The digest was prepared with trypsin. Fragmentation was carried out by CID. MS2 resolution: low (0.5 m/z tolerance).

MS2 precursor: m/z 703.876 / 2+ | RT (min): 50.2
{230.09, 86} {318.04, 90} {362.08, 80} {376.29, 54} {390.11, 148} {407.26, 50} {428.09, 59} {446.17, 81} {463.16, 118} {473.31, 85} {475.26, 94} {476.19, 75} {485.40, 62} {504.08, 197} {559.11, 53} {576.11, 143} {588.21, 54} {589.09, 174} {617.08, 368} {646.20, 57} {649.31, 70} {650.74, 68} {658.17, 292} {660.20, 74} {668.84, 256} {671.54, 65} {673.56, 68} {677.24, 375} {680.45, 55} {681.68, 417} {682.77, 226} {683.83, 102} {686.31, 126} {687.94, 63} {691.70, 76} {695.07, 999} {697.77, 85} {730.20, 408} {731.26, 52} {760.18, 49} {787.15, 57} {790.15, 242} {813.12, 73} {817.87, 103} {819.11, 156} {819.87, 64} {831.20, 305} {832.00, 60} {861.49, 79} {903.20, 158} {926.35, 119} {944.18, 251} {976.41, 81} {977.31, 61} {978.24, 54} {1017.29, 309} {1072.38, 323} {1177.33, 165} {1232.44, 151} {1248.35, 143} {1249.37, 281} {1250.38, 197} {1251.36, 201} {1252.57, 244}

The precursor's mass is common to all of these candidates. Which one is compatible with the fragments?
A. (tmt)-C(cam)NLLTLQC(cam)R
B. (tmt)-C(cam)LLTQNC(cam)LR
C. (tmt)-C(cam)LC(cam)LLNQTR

A, sequence (tmt)-C(cam)NLLTLQC(cam)R. Matched ions (b and y): 14 for A, 3 for B and 3 for C.

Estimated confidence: very strong, 99%
Peak labels: 318.04 -> y2-NH3, 362.08 -> a1, 390.11 -> b1, 463.16 -> y3, 504.08 -> b2, 559.11 -> y4-NH3, 576.11 -> y4, 589.09 -> a3, 617.08 -> b3, 660.20 -> y5-NH3, 677.24 -> y5, 695.07 -> prec-H2O++, 730.20 -> b4, 731.26 -> b4 M+1, 790.15 -> y6, 813.12 -> b5-H2O, 831.20 -> b5, 832.00 -> b5 M+1, 903.20 -> y7, 926.35 -> b6-H2O, 944.18 -> b6, 1017.29 -> y8, 1072.38 -> b7, 1232.44 -> b8